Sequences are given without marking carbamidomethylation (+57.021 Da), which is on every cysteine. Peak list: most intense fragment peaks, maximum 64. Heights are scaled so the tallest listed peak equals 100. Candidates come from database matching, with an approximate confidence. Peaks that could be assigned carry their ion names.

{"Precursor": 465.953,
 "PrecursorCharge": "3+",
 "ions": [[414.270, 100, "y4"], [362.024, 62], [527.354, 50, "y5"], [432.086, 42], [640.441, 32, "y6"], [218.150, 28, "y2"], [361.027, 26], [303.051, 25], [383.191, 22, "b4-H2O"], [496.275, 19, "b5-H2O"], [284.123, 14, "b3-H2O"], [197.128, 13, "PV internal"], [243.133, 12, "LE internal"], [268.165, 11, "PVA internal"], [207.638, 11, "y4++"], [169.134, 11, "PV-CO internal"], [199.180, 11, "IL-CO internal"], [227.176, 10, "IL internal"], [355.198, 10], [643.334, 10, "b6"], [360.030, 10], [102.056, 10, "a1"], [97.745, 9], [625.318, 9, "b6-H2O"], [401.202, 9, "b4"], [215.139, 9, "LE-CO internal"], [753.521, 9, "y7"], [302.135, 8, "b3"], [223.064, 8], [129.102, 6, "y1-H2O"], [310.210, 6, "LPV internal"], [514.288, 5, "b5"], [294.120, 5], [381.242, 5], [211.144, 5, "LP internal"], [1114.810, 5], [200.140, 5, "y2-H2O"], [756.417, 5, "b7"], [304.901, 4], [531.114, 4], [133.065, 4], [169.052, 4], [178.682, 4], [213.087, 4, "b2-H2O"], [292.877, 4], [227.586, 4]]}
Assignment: ETAVLEILLPVAK
Probability: 0.99
PTMs: none
Backbone bonds with an ion: 8 of 12
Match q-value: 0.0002
Source protein: Ankyrin (Fjoh_4067, A5FCJ6)
Position in protein: 306-318
Protein's organism: Flavobacterium johnsoniae
Measured neutral mass: 1394.837 Da
Residues the ladder does not order: E1-A3, P10-V11, A12-K13

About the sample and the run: This one is from Flavobacterium johnsoniae. Sample details: strain: CJ1827 (streptomycin-resistant derivative of ATCC 17061); material: cell lysate; medium: Casitone Yeast Extract (CYE); extract: anti-GFP co-immunoprecipitation after DSSO cross-linking. The proteins had been digested by trypsin. Acquisition was done on Q Exactive Plus. These are deconvoluted peaks, so an ion of higher charge, the precursor included, can appear at its 1+ m/z.